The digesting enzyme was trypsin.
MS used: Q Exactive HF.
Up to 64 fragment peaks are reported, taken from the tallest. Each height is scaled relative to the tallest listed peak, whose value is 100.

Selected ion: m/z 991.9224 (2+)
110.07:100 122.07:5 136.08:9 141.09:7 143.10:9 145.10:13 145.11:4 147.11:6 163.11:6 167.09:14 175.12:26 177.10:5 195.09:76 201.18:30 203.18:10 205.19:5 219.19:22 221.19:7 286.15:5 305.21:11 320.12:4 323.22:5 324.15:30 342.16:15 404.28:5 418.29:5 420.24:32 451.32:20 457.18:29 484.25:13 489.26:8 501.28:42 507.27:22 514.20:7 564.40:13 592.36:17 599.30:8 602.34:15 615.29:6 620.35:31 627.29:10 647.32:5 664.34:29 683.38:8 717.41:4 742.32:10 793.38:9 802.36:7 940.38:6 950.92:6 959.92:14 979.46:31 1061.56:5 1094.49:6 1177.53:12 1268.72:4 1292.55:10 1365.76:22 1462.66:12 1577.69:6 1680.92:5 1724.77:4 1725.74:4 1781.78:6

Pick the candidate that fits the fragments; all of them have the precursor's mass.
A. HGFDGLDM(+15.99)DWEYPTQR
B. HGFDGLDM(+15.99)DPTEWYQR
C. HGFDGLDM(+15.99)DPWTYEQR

The answer is HGFDGLDM(+15.99)DWEYPTQR, option A. A count of matched b and y ions gives 12 for A, 9 for B and 9 for C.

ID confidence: 0.99
Assigned peaks: Imm-H 110.07; b2 195.09; y4 501.28; y7 979.46; b3-H2O 324.15; y5 664.34; b4 457.18; y1 175.12; b3 342.16; precursor-CH4SO²⁺ 959.92; a2 167.09; y4-NH3 484.25; y9-CH4SO 1177.53; y12-CH4SO 1462.66; b7 742.32; y10-CH4SO 1292.55; b6 627.29; Imm-Y 136.08; y6 793.38; a6 599.30; b5 514.20; b9-CH4SO 940.38; y8 1094.49; y15-CH4SO 1781.78; y13-CH4SO 1577.69; y5-NH3 647.32; y2-NH3 286.15; internal GFD 320.12